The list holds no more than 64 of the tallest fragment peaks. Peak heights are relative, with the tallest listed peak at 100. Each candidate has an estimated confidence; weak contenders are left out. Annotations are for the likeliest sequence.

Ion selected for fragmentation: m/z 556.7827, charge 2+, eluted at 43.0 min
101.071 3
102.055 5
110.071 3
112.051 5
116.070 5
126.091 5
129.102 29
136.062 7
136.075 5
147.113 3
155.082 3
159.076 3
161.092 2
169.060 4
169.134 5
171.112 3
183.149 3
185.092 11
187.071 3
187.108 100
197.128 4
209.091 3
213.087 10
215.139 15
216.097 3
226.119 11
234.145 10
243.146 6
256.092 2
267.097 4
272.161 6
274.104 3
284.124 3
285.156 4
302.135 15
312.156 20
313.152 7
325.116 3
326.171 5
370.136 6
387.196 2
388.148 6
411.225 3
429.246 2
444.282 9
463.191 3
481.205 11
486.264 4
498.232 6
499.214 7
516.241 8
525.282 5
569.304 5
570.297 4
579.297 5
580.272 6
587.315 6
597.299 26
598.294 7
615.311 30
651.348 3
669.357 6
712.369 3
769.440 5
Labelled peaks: y2 (187.108); y3 (302.135); b2 (187.071); b3 (274.104); b4 (388.148); b5 (516.241); b6 (615.311); b7 (712.369); y3-H2O (284.124); b2-H2O (169.060); b3-H2O (256.092); b4-H2O (370.136); b5-H2O (498.232); b5-NH3 (499.214); b6-H2O (597.299); a1 (102.055); a2 (159.076); a6 (587.315); int VP-CO (169.134); int DP-CO (185.092); int VP (197.128); int DP (213.087); int NK (243.146); int PVD (312.156); int GSNK (387.196); int VPVD (411.225); int SNKV (429.246)
Candidates, best first:
* EGSNKVPVDPA (0.99)
Modified residues: none
Elemental formula: C47H77N13O18
Theoretical neutral mass: 1111.5510 Da
Error: -0.1 ppm
Intensity explained: 57%
From protein: Gelsolin (GSN, P06396)
Position in protein: 453-463
Measured neutral mass: 1111.551 Da

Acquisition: The sample under study is from Homo sapiens. Conditions of this sample: material: peripheral blood mononuclear cells; clinical group: acute myeloid leukemia; extract: HLA-bound peptides (immunoprecipitation). The peptides under study were measured in the absence of a protease digestion step. The fragmentation method was HCD.